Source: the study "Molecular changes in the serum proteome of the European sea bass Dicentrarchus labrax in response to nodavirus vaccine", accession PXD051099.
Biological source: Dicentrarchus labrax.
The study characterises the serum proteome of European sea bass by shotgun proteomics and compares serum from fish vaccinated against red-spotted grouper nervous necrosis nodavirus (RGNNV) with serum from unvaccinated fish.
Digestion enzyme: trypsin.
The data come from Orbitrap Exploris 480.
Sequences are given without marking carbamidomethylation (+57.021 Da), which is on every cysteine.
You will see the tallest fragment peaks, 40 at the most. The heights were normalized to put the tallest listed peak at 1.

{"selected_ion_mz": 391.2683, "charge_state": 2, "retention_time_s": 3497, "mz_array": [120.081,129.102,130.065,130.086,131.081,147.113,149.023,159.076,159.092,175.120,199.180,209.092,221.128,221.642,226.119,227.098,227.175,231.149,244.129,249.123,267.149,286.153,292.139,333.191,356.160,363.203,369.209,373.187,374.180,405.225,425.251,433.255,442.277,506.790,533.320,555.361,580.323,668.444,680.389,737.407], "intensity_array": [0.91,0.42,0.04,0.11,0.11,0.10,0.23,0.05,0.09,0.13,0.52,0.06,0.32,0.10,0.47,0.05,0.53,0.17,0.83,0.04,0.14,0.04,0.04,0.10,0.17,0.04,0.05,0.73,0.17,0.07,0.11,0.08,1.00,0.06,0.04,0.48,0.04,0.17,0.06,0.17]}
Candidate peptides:
* ILIPGIR	95%
Modifications: none; Chemical formula: C37H68N10O8; Precursor error: -0.1 ppm; Explained intensity: 34%; Backbone bonds with an ion: 4 of 6; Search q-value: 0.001; Order not fixed by the main ion series: P4-I6
Identified fragments:
175.12 → y1
199.18 → a2
221.64 → y4(2+)
227.18 → b2
425.25 → y4-NH3
442.28 → y4
555.36 → y5
668.44 → y6